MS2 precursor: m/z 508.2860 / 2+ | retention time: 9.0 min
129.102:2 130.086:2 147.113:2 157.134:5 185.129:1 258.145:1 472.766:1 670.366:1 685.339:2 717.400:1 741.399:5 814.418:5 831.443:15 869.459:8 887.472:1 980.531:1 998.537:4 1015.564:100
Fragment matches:
ion	m/z
y1	147.11
y6	717.40
y7	831.44
y8++	472.77
b2	185.13
b6	670.37
b7	741.40
b8	869.46
y1-H2O	129.10
y1-NH3	130.09
y2-NH3	258.15
y7-NH3	814.42
a2	157.13
prec	1015.56
Peptide matches:
  AINSRQAQK: 99%
Modified residues: none
Error: +0.4 ppm
Observed mass: 1014.557 Da
Residues the ladder does not order: S4-Q6

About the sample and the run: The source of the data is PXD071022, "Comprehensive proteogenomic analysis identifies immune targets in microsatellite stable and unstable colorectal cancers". Derived from Homo sapiens. Sample conditions: material: primary tumor tissue (sigmoid colon); clinical group: colon adenocarcinoma; extract: HLA class I peptides (W6/32 immunoprecipitation). Proteolytic digestion was not part of the sample preparation. The mass spectrometer used for acquisition was Orbitrap Ascend.